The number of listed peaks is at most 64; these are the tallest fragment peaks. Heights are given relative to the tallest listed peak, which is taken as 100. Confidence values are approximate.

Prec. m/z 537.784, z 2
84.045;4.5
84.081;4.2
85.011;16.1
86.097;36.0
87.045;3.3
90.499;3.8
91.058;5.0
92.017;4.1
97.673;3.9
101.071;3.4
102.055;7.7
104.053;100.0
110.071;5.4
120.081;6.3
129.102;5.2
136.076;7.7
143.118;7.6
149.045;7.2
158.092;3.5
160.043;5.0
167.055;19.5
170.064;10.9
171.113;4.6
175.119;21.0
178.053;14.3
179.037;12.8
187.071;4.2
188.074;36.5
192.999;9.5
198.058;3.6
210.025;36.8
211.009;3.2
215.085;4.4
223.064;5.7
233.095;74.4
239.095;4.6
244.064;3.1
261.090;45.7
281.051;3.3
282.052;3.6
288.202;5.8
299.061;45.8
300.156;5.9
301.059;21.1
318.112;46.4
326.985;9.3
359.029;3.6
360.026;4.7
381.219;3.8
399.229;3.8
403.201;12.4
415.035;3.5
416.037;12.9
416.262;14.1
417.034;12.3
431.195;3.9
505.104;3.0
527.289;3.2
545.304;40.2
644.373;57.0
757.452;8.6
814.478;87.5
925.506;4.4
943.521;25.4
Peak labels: 175.119 = y1 +R; 288.202 = y2 +L; 416.262 = y3 +Q; 545.304 = y4 +E; 644.373 = y5 +V; 757.452 = y6 +L; 814.478 = y7 +G; 943.521 = y8 +E; 261.090 = b2 +ME; 318.112 = b3 +G; 431.195 = b4 +L; 158.092 = y1-NH3; 527.289 = y4-H2O; 925.506 = y8-H2O; 233.095 = a2; 403.201 = a4; 143.118 = int(GL-CO); 171.113 = int(GL); 187.071 = int(EG); 300.156 = int(EGL); 84.045 = imm E-H2O; 86.097 = imm L/I; 101.071 = imm Q; 102.055 = imm E; 104.053 = imm M
Top candidate: MEGLVEQLR
How sure: 99%
Alternatives: none
PTMs: none | Formula: C45H79N13O15S | Matched intensity: 63% | Source protein: 3-methylcrotonoyl-coA carboxylase beta subunit, putative (LtaPh_1106200, A0A640KGP9) | Residues: 171-179 | Organism: Leishmania tarentolae | Neutral mass: 1073.553 Da | Order taken from the database: none

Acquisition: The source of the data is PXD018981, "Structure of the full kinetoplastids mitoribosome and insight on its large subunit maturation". Species in the dataset: Leishmania tarentolae and Trypanosoma cruzi cruzi. Protein cleavage by trypsin. MS instrument: Q Exactive | fragmentation: HCD.